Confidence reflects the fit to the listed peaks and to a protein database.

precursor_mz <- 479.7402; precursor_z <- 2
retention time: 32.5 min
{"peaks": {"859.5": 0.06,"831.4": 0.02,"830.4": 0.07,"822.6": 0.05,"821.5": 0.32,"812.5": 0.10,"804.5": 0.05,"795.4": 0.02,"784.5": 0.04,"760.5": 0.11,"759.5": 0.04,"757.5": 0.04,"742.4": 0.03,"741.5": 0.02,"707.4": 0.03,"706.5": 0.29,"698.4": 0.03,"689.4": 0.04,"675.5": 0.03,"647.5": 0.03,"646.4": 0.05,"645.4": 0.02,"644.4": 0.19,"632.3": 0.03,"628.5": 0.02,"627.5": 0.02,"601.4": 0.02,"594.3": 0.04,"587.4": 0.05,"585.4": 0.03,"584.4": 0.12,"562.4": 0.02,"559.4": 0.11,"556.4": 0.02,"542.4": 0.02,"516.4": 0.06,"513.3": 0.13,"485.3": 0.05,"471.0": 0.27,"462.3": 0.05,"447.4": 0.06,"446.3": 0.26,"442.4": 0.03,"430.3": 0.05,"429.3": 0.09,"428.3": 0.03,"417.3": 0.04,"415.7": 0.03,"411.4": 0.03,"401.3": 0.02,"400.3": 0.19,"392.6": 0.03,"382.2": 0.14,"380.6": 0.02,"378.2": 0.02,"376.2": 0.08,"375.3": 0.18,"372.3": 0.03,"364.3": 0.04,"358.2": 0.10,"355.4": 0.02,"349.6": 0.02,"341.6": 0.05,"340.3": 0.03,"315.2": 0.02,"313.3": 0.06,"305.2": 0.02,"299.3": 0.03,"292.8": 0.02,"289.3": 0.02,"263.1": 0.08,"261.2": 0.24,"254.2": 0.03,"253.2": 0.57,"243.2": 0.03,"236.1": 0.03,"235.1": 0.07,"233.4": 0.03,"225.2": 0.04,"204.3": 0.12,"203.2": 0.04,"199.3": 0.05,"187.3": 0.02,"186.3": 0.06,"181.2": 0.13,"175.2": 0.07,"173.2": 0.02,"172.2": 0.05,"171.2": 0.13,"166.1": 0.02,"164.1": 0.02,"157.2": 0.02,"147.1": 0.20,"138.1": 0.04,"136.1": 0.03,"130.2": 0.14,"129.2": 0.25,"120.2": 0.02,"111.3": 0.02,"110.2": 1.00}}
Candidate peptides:
1) HDFIANGGK, 99%
Mods: none
Cleavages seen: 8 of 8
Neutral mass: 957.466 Da
Fragment assignments:
120.2 → imm. F
129.2 → y1-H2O
147.1 → y1
204.3 → y2
225.2 → a2
235.1 → b2-H2O
243.2 → y3-H2O
253.2 → b2
261.2 → y3
358.2 → y4-NH3
372.3 → a3
375.3 → y4
382.2 → b3-H2O
400.3 → b3
401.3 → b3 iso1
429.3 → y5-NH3
446.3 → y5
447.4 → y5 iso1
471.0 → parent-H2O(2+)
513.3 → b4
542.4 → y6-NH3
556.4 → a5
559.4 → y6
584.4 → b5
585.4 → b5 iso1
698.4 → b6
706.5 → y7
707.4 → y7 iso1
795.4 → b8-NH3
804.5 → y8-NH3
812.5 → b8
821.5 → y8
822.6 → y8 iso1

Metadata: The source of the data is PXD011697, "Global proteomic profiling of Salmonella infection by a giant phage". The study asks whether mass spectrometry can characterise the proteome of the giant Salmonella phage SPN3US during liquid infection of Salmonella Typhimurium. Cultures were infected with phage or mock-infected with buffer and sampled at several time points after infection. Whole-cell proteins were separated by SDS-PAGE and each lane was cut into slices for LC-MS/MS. Recorded for this sample: organism: Salmonella enterica serovar Typhimurium; material: cells; medium: M9CA medium with glucose. The protease here was trypsin. Source instrument: Orbitrap Fusion Lumos. Fragment tolerance: 0.5 m/z.